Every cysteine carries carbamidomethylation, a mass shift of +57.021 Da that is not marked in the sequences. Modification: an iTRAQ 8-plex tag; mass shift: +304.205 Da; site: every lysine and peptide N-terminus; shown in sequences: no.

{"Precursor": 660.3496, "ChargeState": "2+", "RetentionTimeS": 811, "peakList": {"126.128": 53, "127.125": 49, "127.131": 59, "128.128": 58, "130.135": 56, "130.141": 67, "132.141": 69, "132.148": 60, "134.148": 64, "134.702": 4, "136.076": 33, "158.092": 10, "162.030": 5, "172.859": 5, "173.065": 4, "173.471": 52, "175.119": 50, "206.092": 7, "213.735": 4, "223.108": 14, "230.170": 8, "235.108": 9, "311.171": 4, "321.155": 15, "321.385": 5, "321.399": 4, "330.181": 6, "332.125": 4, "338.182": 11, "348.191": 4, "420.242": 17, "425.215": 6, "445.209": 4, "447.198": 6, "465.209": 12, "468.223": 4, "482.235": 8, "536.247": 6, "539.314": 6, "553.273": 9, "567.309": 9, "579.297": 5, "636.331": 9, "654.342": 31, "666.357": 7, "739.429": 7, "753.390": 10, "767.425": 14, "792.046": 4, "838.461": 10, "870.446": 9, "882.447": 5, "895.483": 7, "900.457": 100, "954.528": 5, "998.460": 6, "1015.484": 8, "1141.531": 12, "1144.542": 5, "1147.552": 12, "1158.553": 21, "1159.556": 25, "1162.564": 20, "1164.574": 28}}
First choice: DFSLAGSYR
Estimated confidence: very strong
Mods: only the fixed ones; Molecular formula: C52[13C]7H90N15[15N]O18; Precursor mass error: +1.7 ppm; Protein's organism: Saccharomyces cerevisiae; Measured neutral mass: 1318.685 Da
Fragment annotation: y1 175.119 | y2 338.182 | y3 425.215 | y4 482.235 | y5 553.273 | y6 666.357 | y7 753.390 | y8 900.457 | b1 420.242 | b2 567.309 | b3 654.342 | b4 767.425 | b5 838.461 | b6 895.483 | y1-17 158.092 | y2-17 321.155 | y4-17 465.209 | y5-17 536.247 | y8-18 882.447 | b3-18 636.331 | a2 539.314 | a4 739.429 | FSL-18 internal 330.181 | FSL internal 348.191 | Y immonium 136.076

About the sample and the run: The sample derives from Saccharomyces cerevisiae. Protease: trypsin. The experiment used HCD for fragmentation.